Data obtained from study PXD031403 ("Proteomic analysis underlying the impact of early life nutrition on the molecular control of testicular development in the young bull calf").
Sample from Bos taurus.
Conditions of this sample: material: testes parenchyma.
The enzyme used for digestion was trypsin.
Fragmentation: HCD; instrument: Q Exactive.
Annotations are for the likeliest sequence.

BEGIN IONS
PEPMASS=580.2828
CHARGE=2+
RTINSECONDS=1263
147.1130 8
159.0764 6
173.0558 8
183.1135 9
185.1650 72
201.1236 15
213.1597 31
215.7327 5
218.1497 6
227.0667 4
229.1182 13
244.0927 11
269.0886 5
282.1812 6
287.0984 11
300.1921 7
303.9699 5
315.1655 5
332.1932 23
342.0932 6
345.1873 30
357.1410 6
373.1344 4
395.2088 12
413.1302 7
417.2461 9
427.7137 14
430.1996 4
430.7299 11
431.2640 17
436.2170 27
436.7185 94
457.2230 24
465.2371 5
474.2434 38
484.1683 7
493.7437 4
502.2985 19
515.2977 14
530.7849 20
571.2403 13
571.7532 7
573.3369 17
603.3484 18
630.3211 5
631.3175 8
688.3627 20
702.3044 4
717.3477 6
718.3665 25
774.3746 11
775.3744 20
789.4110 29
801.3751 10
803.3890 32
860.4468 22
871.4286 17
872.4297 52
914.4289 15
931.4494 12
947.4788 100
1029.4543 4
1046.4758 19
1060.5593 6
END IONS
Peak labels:
y1 +K	147.11
y2 +A	218.15
y3 +N	332.19
y4 +V	431.26
y5 +A	502.30
y6 +A	573.34
y7 +D	688.36
y8 +D	803.39
y9 +Q	931.45
y10 +D	1046.48
b2 +LD	229.12
y3-NH3	315.17
y9-NH3	914.43
y9-H2O++	457.22
y10-NH3	1029.45
a2	201.12
internal-DDAA	373.13
Peptide call: LDQDDAAVNAK
Match probability: 0.99
Modified residues: none
Chemical formula: C47H78N14O20
Calculated mass: 1158.5517 Da
Precursor mass error: -0.5 ppm
Intensity explained: 23%
Bond coverage: 10 of 10
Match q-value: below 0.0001
Source protein: LRR binding FLII interacting protein 1 (LRRFIP1, A0A3Q1MHP5)
Location: 942-952
Species: Bos taurus
Precursor neutral mass: 1158.551 Da
Stretches of unproven order: none